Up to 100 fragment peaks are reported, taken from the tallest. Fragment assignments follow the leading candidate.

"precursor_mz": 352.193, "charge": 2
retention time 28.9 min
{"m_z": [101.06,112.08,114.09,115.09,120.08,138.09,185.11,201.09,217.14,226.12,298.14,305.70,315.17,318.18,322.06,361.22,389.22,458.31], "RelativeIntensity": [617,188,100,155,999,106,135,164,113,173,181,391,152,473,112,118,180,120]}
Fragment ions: nothing assigned
Match: unidentified

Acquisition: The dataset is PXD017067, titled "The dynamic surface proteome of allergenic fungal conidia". Proteolysis: trypsin. The measurements were made on Q Exactive.